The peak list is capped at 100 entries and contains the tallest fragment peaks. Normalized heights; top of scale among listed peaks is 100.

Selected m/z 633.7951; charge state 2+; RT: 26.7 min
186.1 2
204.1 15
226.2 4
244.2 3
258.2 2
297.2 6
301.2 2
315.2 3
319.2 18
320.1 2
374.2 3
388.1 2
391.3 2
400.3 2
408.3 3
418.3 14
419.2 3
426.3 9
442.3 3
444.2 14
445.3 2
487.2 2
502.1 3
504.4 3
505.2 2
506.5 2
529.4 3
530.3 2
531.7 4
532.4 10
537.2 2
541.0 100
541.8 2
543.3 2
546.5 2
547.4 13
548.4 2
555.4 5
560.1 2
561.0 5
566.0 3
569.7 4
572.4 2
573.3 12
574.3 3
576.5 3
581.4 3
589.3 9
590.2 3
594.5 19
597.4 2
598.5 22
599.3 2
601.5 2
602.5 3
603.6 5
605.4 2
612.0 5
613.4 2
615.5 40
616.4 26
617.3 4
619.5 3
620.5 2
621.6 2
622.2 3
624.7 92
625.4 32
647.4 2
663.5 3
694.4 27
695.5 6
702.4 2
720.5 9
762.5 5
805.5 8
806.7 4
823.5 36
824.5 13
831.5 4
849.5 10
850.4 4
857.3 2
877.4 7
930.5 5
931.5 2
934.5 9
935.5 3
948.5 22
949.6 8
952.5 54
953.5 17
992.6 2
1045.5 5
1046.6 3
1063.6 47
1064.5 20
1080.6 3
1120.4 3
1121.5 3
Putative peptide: ADKEEFEVN(deam)GK (prob. 0.99)
Monoisotopic mass: 1265.5776 Da; Precursor mass error: -1.5 ppm; Bonds covered: 9 of 10; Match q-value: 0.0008; Taxon: Butyrivibrio fibrisolvens; Precursor neutral mass: 1265.576 Da
Assigned peaks: 541.0 [y9^2]; 624.7 [p-H2O^2]; 952.5 [y8]; 1063.6 [b9]; 823.5 [y7]; 694.4 [y6]; 598.5 [y10^2]; 948.5 [b8]; 1064.5 [b9 isotope]; 319.2 [y3]; 953.5 [y8 isotope]; 204.1 [y2]; 418.3 [y4]; 444.2 [b4]; 547.4 [y5]; 824.5 [y7 isotope]; 573.3 [b5]; 849.5 [b7]; 426.3 [b4-H2O]; 720.5 [b6]; 934.5 [y8-H2O]; 949.6 [b8 isotope]; 805.5 [y7-H2O]; 297.2 [b3-H2O]; 695.5 [y6 isotope]; 930.5 [b8-H2O]; 555.4 [b5-H2O]; 1045.5 [b9-H2O]; 831.5 [b7-H2O]; 850.4 [b7 isotope]; 574.3 [b5 isotope]; 315.2 [b3]; 1046.6 [b9-H2O isotope]; 1080.6 [y9]; 419.2 [y4 isotope]; 529.4 [y5-H2O]; 445.3 [b4 isotope]; 702.4 [b6-H2O]; 548.4 [y5 isotope]; 400.3 [y4-H2O]; 186.1 [y2-H2O]

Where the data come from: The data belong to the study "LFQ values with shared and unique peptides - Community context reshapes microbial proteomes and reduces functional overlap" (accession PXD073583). Sample conditions: medium: YCFA medium. Cleavage enzyme: trypsin. The fragmentation method was CID. Fragment masses are of low resolution, good to about 0.5 m/z.